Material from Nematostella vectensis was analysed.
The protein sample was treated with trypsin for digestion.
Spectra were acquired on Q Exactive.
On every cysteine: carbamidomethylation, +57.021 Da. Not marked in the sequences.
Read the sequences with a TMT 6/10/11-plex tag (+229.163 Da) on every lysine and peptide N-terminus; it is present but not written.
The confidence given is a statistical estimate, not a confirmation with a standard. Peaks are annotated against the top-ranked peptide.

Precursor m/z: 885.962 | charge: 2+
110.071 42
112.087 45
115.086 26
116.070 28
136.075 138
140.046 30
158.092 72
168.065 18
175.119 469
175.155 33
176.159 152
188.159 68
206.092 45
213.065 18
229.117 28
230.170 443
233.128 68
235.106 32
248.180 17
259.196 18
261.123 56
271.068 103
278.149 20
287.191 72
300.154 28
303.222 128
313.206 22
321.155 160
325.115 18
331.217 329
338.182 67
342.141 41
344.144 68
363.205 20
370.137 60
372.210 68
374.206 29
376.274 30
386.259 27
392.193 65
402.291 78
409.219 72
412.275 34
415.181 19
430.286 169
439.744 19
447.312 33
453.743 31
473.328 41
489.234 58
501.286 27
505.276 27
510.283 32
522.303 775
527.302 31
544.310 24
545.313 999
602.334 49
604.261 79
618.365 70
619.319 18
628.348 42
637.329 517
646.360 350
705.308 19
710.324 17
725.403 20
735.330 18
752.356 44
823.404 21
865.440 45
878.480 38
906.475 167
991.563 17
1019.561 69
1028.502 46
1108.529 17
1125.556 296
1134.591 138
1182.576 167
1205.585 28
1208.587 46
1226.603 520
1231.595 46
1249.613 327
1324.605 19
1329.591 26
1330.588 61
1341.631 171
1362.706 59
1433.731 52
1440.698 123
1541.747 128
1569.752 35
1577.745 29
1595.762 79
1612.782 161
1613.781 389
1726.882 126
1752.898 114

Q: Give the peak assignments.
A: 175.119 y1 | 338.182 y2 | 409.219 y3 | 522.303 y4 | 637.329 y5 | 752.356 y6 | 865.440 y7 | 1028.502 y8 | 1125.556 y9 | 1226.603 y10 | 1341.631 y11 | 1440.698 y12 | 331.217 b1 | 430.286 b2 | 545.313 b3 | 646.360 b4 | 906.475 b6 | 1019.561 b7 | 1134.591 b8 | 1249.613 b9 | 1362.706 b10 | 1433.731 b11 | 158.092 y1-NH3 | 321.155 y2-NH3 | 392.193 y3-NH3 | 505.276 y4-NH3 | 619.319 y5-H2O | 735.330 y6-NH3 | 1108.529 y9-NH3 | 1208.587 y10-H2O | 1324.605 y11-NH3 | 412.275 b2-H2O | 527.302 b3-H2O | 628.348 b4-H2O | 725.403 b5-H2O | 1231.595 b9-H2O | 303.222 a1 | 402.291 a2 | 618.365 a4 | 878.480 a6 | 991.563 a7 | 229.117 int. LD | 233.128 int. PY-CO | 235.106 int. AY | 261.123 int. PY | 300.154 int. DLA | 344.144 int. LDD | 374.206 int. PYL | 415.181 int. DDLA | 489.234 int. PYLD | 604.261 int. PYLDD | 112.087 imm(R-NH3) | 136.075 imm(Y) | 230.170 cleaved tag

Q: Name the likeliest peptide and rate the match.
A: TVDTPYLDDLAYR
ID confidence: 0.99
Lower-ranked matches: nothing close